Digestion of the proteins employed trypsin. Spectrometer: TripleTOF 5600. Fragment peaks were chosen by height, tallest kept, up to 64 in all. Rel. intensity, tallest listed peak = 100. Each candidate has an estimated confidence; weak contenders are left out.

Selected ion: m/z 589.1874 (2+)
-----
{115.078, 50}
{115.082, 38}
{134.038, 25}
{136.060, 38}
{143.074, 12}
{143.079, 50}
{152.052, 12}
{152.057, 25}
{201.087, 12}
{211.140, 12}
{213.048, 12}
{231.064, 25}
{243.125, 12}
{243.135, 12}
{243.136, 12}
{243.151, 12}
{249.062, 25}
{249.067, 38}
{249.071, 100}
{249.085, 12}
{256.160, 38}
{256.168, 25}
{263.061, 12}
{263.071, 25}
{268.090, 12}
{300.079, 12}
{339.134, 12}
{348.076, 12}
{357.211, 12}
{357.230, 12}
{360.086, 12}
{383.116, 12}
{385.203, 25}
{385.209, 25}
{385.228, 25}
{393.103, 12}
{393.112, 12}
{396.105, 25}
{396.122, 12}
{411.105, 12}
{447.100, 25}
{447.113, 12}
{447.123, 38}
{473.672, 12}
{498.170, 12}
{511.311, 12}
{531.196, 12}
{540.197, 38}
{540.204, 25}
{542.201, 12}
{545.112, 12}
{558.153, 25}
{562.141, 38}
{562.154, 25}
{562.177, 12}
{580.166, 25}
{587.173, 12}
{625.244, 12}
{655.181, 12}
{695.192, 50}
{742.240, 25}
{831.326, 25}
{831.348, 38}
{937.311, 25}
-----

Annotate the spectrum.
y2 at 249.071; y3 at 396.105; b2 at 143.079; b3 at 256.168; b4 at 385.209; y2-H2O at 231.064; y5-H3PO4 at 580.166; y6-H3PO4 at 695.192; y8-H3PO4 at 937.311; b8-H3PO4 at 831.326; a4 at 357.211; precursor-H3PO4++ at 540.197

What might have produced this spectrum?
AALEDS[+79.9663]DM[+15.9949]DD [0.99]

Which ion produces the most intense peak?
The peak at m/z 249.071 is assigned to y2, which represents the last 2 residues (DD), charge 1+.

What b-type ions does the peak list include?
b2, b3 and b4.

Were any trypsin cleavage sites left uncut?
No missed sites.

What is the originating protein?
Proteasome subunit alpha type-3 (CHLRE_14g619550v5, A8HP17), residues 240 to 249.